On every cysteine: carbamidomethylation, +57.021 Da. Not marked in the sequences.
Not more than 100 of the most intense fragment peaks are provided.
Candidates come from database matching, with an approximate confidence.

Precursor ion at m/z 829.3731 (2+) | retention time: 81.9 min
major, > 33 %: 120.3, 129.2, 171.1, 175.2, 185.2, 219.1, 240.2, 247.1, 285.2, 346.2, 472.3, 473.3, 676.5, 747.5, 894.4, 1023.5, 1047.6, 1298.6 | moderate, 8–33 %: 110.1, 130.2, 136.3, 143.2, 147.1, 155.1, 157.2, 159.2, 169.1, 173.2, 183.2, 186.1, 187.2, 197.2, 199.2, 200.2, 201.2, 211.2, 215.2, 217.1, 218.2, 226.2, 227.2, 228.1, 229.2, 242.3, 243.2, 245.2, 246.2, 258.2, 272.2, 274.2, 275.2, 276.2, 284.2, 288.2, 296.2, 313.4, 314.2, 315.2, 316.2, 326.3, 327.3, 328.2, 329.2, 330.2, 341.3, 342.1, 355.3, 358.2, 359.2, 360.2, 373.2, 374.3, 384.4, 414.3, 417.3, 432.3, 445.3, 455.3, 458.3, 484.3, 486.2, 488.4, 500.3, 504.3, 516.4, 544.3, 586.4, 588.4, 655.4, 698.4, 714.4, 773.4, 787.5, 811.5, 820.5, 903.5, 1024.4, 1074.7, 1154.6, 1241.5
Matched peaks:
120.3	Imm-F
129.2	y1-H2O
147.1	y1
218.2	y2
219.1	a2
229.2	b2-H2O
247.1	b2
258.2	y3-NH3
275.2	y3
328.2	y4-H2O
342.1	b3-H2O
346.2	y4
360.2	b3
417.3	b4
445.3	y5
486.2	b5-H2O
504.3	b5
516.4	y6
676.5	y7
747.5	y8
820.5	precursor-H2O^2+
894.4	y9
1023.5	y10
1024.4	y10 iso1
1154.6	y11
1241.5	y12
1298.6	y13
Peptide call: DMLGSMEFACAVAGAK
Estimated confidence: 99%
Calculated mass: 1656.7310 Da | Precursor error: +0.4 ppm | Share of listed intensity explained: 38% | Cleavages seen: 14 of 15 | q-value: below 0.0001 | Measured neutral mass: 1656.732 Da | Order taken from the database: D1-M2

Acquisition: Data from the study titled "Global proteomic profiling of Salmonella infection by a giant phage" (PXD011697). Source organism: Salmonella phage SPN3US. Sample details: material: cells; medium: M9CA medium with glucose. Digestion enzyme: trypsin. Acquisition was done on Orbitrap Fusion Lumos. MS2 resolution: low (0.5 m/z tolerance).